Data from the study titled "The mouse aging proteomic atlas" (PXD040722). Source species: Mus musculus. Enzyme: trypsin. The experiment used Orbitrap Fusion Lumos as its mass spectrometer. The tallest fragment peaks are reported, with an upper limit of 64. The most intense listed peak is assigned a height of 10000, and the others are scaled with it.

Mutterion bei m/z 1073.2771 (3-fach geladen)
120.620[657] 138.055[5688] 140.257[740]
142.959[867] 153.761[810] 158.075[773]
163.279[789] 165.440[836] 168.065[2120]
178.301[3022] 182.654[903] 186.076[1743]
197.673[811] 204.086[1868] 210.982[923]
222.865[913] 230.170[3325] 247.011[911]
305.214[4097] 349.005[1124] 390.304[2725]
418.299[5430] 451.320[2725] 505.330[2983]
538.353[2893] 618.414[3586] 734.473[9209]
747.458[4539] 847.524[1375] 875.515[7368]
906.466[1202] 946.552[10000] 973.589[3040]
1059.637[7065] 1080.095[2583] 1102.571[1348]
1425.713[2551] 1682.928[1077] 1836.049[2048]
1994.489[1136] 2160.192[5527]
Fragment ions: 451.320 y1 | 538.353 y2 | 734.473 y4 | 1836.049 y11 | 1080.095 y14++ | 418.299 b1 | 505.330 b2 | 618.414 b3 | 747.458 b4 | 875.515 b5 | 946.552 b6 | 1059.637 b7 | 390.304 a1 | 847.524 a5 | 305.214 cleaved tag
Leading candidate: (tmtpro)-LSLEQALPPEPK(tmtpro)EENAEPVSK(tmtpro)
Chance of being right: 0.99
Modified residues: a TMTpro tag on the N-terminus, a TMTpro tag on K12 and a TMTpro tag on K21
Calculated mass: 3216.8063 Da
Mass error: +1.0 ppm
Bond coverage: 11 of 20
Protein: FAS-associated factor 1 (Faf1, P54731)
Protein's organism: Mus musculus
Measured neutral mass: 3216.809 Da
Order taken from the database: P8-E10, P11-E17, P18-V19